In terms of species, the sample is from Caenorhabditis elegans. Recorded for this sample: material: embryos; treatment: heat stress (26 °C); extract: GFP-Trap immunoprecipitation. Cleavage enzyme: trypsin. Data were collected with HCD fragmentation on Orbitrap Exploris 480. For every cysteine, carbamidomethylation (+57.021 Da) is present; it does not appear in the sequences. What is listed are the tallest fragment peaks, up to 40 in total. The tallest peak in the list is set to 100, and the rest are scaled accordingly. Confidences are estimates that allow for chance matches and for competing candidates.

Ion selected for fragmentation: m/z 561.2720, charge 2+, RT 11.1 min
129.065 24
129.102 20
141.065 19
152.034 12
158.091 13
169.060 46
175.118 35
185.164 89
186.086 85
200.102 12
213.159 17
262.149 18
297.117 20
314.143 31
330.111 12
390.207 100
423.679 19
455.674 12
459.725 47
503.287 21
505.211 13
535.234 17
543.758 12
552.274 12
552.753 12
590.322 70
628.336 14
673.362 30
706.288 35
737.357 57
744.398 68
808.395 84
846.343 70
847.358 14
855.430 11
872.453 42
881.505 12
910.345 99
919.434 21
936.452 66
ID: GQQAM[+15.9949]SIGASR
Confidence: firm
PTMs: oxidation on M5
Error: -0.1 ppm
Explained intensity: 64%
Backbone bonds with an ion: 8 of 10
Source protein: Clustered mitochondria protein homolog (clu-1, P34466)
Species: Caenorhabditis elegans
Neutral mass: 1120.529 Da
Order not shown by the fragments: G1-Q2, G8-A9
What each peak is: 175.118 y1, 262.149 y2, 390.207 y4, 503.287 y5, 590.322 y6, 737.357 y7, 808.395 y8, 936.452 y9, 186.086 b2, 314.143 b3, 673.362 y7-CH4SO, 744.398 y8-CH4SO, 872.453 y9-CH4SO, 919.434 y9-NH3, 459.725 y9-H2O(2+), 169.060 b2-NH3, 297.117 b3-NH3, 158.091 a2, 552.753 p-NH3(2+), 129.065 int GA, 200.102 int QA